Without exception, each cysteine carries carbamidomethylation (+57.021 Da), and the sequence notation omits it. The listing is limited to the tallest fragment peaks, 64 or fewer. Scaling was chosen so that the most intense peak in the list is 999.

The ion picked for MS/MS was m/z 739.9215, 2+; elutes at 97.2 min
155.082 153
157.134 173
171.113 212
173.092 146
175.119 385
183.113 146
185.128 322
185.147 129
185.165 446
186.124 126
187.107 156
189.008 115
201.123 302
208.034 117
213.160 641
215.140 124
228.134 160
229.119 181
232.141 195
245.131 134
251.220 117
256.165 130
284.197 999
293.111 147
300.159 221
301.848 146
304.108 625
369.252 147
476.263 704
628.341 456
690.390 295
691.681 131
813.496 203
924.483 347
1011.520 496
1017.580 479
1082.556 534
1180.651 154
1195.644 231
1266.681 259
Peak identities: 155.082 is int. PG, 157.134 is int. LA-CO, 175.119 is y1, 185.128 is int. LA, 185.165 is a2, 213.160 is b2, 215.140 is int. TL, 256.165 is int. ALA, 284.197 is b3, 476.263 is y4, 690.390 is y6, 924.483 is y8, 1011.520 is y9, 1082.556 is y10, 1195.644 is y11, 1266.681 is y12
Leading candidate: VLALASSFTLPGFR
Conf.: 0.99
Mods: none | Elemental formula: C70H111N17O18 | Calculated mass: 1477.8293 Da | Mass error: -0.6 ppm

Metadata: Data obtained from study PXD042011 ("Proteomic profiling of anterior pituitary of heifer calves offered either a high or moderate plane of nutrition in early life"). This one is from Bos taurus. Sample conditions: material: anterior pituitary; time: 21 weeks of age. Cleavage enzyme: trypsin. Instrument and fragmentation method: Q Exactive HF, HCD.